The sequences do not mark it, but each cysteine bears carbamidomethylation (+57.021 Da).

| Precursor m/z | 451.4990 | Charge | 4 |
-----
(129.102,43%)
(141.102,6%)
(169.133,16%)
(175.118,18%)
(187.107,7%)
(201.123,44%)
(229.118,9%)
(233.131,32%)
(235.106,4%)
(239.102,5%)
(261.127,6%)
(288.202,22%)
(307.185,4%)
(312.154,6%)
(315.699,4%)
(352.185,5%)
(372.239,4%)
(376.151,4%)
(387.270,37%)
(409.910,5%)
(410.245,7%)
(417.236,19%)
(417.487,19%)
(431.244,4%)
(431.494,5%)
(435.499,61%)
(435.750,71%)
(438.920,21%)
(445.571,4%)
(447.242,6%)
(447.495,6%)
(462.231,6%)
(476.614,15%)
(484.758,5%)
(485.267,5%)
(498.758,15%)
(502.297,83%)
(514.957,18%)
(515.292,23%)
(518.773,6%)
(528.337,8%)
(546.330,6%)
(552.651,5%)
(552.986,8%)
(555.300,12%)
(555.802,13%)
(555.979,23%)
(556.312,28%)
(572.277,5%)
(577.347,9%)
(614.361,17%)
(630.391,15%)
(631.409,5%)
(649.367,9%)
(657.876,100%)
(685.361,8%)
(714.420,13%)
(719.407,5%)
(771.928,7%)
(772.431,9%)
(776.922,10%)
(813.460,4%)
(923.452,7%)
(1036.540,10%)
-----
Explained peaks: 175.118 [y1 +R], 288.202 [y2 +I], 387.270 [y3 +V], 502.297 [y4 +D], 630.391 [y5 +K], 315.699 [y5²⁺], 372.239 [y6²⁺ +L], 528.337 [y9²⁺ +RGV], 614.361 [y11²⁺ +GD], 409.910 [y11³⁺], 657.876 [y12²⁺ +S], 438.920 [y12³⁺], 714.420 [y13²⁺ +I], 476.614 [y13³⁺], 771.928 [y14²⁺ +D], 514.957 [y14³⁺], 552.651 [y15³⁺ +L], 261.127 [b2 +M[+15.9949]L], 376.151 [b3 +D], 485.267 [y4-NH3], 307.185 [y5-NH3²⁺], 649.367 [y12-NH3²⁺], 312.154 [b3-CH4SO], 233.131 [a2], 435.499 [p-CH4SO⁴⁺], 447.242 [p-NH3⁴⁺], 201.123 [int IS], 229.118 [int LD], 435.750 [p-CH4SO⁴⁺ iso1], 447.495 [p-NH3⁴⁺ iso1], 515.292 [y14³⁺ iso1], 552.986 [y15³⁺ iso1], 772.431 [y14²⁺ iso1]
Top candidate: M[+15.9949]LDISGDRGVLKDVIR
Match confidence: 0.99
Could also be: n/a
Mods: oxidation on M1 | Calculated mass: 1801.9720 Da | Bonds covered: 12 of 15 | Taxon: Homo sapiens | Precursor neutral mass: 1801.967 Da | Residues the ladder does not order: G6-D7, R8-V10

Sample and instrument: Organism(s): Homo sapiens. Proteins were cut into peptides with trypsin. The fragmentation method was HCD.